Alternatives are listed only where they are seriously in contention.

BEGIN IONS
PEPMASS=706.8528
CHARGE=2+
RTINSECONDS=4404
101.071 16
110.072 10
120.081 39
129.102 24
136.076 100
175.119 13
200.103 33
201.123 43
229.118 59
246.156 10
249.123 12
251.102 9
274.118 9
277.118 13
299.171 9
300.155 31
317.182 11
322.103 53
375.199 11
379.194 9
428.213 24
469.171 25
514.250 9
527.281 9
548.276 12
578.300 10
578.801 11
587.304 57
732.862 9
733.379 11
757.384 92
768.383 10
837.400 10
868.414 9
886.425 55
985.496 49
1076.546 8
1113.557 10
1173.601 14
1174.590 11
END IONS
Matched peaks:
m/z 175.119: y1 +R
m/z 246.156: y2 +A
m/z 375.199: y3 +E
m/z 757.384: y7
m/z 379.194: y7(2+)
m/z 886.425: y8 +E
m/z 985.496: y9 +V
m/z 1113.557: y10 +Q
m/z 229.118: b2 +DL
m/z 300.155: b3 +A
m/z 428.213: b4 +Q
m/z 527.281: b5 +V
m/z 868.414: y8-18
m/z 548.276: y10-18(2+)
m/z 201.123: a2
m/z 200.103: int AQ
m/z 299.171: int AQV
m/z 101.071: imm(Q)
Plausible peptides: {"DLAQVEPAVDEAR": "99%"}
Calculated monoisotopic mass: 1411.6943 Da
Error: -2.3 ppm
Share of listed intensity explained: 51%
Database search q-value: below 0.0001
Observed mass: 1411.691 Da

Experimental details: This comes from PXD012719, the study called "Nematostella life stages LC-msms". The sample is from Nematostella vectensis. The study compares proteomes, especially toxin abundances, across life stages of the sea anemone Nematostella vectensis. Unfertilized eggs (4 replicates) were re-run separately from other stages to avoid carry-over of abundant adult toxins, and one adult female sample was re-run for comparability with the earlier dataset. Digested with trypsin. Measured on Q Exactive (HCD).